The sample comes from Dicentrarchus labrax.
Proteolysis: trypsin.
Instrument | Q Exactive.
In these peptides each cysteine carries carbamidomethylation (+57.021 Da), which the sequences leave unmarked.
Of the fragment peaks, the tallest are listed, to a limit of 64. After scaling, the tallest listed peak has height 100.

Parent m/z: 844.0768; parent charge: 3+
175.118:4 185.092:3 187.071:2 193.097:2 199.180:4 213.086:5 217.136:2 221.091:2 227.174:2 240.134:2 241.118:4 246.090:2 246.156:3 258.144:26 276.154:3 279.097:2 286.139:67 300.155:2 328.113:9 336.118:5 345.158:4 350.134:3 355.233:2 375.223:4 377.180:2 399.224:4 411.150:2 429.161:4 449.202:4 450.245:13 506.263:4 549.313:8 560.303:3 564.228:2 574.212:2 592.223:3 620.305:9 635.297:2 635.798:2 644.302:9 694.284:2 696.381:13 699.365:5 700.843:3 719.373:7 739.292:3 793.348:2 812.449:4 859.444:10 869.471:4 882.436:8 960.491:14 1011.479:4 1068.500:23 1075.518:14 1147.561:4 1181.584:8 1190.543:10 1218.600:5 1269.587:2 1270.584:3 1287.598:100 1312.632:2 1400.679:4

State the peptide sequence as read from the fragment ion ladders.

For precursor m/z 844.0768 and charge 3+: neutral mass 2529.209 Da.

From the C-terminus, the y series, with water plus one proton (19.018) as its origin:
y2 276.154: +257.136 = a mass that would fit A + W, or E + K, or R + T
y3 375.223: +99.069 = V
y4 506.263: +131.040 = M
y5 620.305: +114.042 = N
y6 719.373: +99.068 = V
y7 882.436: +163.063 = Y
y8 1011.479: +129.043 = E
y9 1068.500: +57.021 = G
y10 1181.584: +113.084 = L/I
y11 1312.632: +131.048 = M
What is left from the last y ion to MH+: 1217.58 = an unread stretch

Stepping through the b ions from the N-terminus, beginning from a proton (1.007):
b2 227.174: +226.167 = tentatively L/I + L/I
b3 355.233: +128.059 = Q
b? 699.365: +344.132 = an unread stretch
b? 812.449: +113.084 = L/I
b? 869.471: +57.022 = G
b? 1147.561: +278.090 = a mass that would fit D + Y, or F + M, or M + M(+15.99)
b? 1218.600: +71.039 = A

So far the sequence reads [226.167 Da]Q[344.132 Da]LG[278.090 Da]AMLGEYVNMV[257.136 Da], with masses in place of the unread parts. Read L as L or I.

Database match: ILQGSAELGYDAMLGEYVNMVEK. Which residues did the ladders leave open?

226.167 Da is IL, whose residues add up to 226.168.
344.132 Da is GSAE, whose residues add up to 344.133.
278.090 Da is YD, whose residues add up to 278.090.
257.136 Da is EK, whose residues add up to 257.138.
Peptide mass: 2529.213 Da (calculated).

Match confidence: 0.99
Peak assignments:
258.144  y2-H2O
1068.500  y9
620.305  y5
882.436  y7
1181.584  y10
719.373  y6
1218.600  b12
699.365  b7
336.118  int. GYD
199.180  a2
1011.479  y8
812.449  b8
375.223  y3
449.202  int. LGYD
869.471  b9
1147.561  b11
345.158  int. VNM
506.263  y4
276.154  y2
350.134  int. YDA
227.174  b2
300.155  int. ELG
377.180  int. YVN
1312.632  y11
355.233  b3